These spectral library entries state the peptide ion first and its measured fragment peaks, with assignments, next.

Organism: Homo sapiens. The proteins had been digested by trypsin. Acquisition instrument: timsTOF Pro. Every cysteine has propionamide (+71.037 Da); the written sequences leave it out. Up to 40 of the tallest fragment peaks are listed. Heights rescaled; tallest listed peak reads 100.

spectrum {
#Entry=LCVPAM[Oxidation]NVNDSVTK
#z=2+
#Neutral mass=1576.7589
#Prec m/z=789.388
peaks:
248.16=5 (y2); 282.18=30; 288.14=14 (b2); 338.18=5; 387.21=29 (b3); 388.20=5; 413.21=5; 438.22=4;
484.25=5; 502.25=14; 529.24=7; 540.25=9; 549.29=5 (y5); 587.28=7 (y11-H2O++); 587.77=6 (y11-NH3++); 587.79=10 (y11-H2O++ 13C);
596.29=83 (y11++); 644.29=5; 645.82=35 (y12++); 663.33=10 (y6); 694.31=5; 699.32=5; 768.40=5; 781.37=7;
781.87=10; 791.40=6; 876.44=11 (y8); 877.44=6; 942.40=9; 959.48=8 (y9-CH4SO); 1023.47=10 (y9); 1079.47=22;
1079.50=8; 1080.48=23; 1094.52=8 (y10); 1124.52=5; 1127.56=25 (y11-CH4SO); 1176.53=5; 1191.57=100 (y11); 1290.64=15 (y12)
}
Certainty: confident, 99%